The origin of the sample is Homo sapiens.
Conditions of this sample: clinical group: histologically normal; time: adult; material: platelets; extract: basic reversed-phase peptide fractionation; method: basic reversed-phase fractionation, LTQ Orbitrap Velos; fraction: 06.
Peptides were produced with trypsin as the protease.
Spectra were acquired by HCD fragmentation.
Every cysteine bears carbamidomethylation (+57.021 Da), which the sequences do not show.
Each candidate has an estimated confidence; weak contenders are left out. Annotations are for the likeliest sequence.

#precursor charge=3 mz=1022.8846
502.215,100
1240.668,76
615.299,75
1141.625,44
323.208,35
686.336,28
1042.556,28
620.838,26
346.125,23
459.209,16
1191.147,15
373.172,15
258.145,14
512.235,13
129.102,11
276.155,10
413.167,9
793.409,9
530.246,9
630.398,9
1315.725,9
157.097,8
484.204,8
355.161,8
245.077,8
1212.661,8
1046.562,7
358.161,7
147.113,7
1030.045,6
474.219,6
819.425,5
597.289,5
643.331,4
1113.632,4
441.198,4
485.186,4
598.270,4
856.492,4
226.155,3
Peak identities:
a1: 129.10
y1: 147.11
b1: 157.10
int PK: 226.16
int DE: 245.08
b2: 258.15
y2: 276.16
int PPK: 323.21
int TDE: 346.13
b3-H2O: 355.16
int DEL: 358.16
b3: 373.17
int PEGE: 413.17
int TDEL: 459.21
a4: 474.22
b4-H2O: 484.20
b4: 502.22
int PEGEV: 512.24
b5-H2O: 597.29
b5: 615.30
y11++: 620.84
int PPKPPL: 630.40
b6: 686.34
y7: 793.41
y19++: 1030.05
y9: 1046.56
y22++: 1191.15
y11: 1240.67
b12: 1315.73
ID: (+43.01)-LTDELAPPKPPLPEGEVPPPRPPPPEEK (very likely)
Monoisotopic mass: 3065.6074 Da
Share of listed intensity explained: 83%
Backbone bonds with an ion: 13 of 27
Source protein: Vinculin (VCL, P18206)
Position in protein: 854-881
Taxon: Homo sapiens
Neutral mass: 3065.632 Da
Order taken from the database: P7-K9, P10-L12, P13-V17, P20-R21, P22-E26